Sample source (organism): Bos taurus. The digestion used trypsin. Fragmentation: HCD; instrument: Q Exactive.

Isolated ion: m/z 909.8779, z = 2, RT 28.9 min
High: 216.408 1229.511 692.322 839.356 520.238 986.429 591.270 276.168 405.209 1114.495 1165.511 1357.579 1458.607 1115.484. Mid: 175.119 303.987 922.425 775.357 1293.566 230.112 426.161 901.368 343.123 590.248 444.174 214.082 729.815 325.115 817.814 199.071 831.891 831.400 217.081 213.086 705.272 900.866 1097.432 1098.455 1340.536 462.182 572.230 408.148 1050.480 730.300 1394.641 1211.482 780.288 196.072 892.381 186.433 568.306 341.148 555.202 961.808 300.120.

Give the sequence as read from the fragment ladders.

The precursor has m/z 909.8779 and charge 2+, which gives a neutral mass of 1817.741 Da.

From the C-terminus, the y series, with water plus one proton (19.018) as its origin:
y1 175.119: +156.101 = R
y2 276.168: +101.049 = T
y3 405.209: +129.041 = E
y4 520.238: +115.029 = D
y5 591.270: +71.032 = A
y6 692.322: +101.052 = T
y7 839.356: +147.034 = M(+15.99)
y8 986.429: +147.073 = F
y9 1114.495: +128.066 = Q
y10 1229.511: +115.016 = D
y11 1357.579: +128.068 = Q
y12 1458.607: +101.028 = T
From: last y ion; to: whole peptide (MH+); difference: 360.14 = a gap, left open

Stepping through the b ions from the N-terminus, beginning from a proton (1.007):
b? 462.182: +461.175 = a gap, left open
b? 590.248: +128.066 = Q
b? 705.272: +115.024 = D

These singly charged ions give only part of the sequence: {360.14}TQDQFM[+15.9949]TADETR.

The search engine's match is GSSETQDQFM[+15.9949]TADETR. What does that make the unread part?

GSSE accounts for the 360.14 gap (calc. 360.128).
Calculated mass 1817.737 Da; observed 1817.741 Da.

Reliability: 99%
Marked peaks:
- 175.119: y1
- 199.071: int SE-H2O
- 214.082: b3-H2O
- 217.081: int SE
- 230.112: int TQ
- 276.168: y2
- 343.123: b4-H2O
- 405.209: y3
- 444.174: b5-H2O
- 462.182: b5
- 520.238: y4
- 572.230: b6-H2O
- 590.248: b6
- 591.270: y5
- 692.322: y6
- 705.272: b7
- 729.815: y12(2+)
- 775.357: y7-CH4SO
- 839.356: y7
- 900.866: precursor-H2O(2+)
- 901.368: precursor-NH3(2+)
- 922.425: y8-CH4SO
- 986.429: y8
- 1050.480: y9-CH4SO
- 1114.495: y9
- 1165.511: y10-CH4SO
- 1211.482: y10-H2O
- 1229.511: y10
- 1293.566: y11-CH4SO
- 1340.536: y11-NH3
- 1357.579: y11
- 1458.607: y12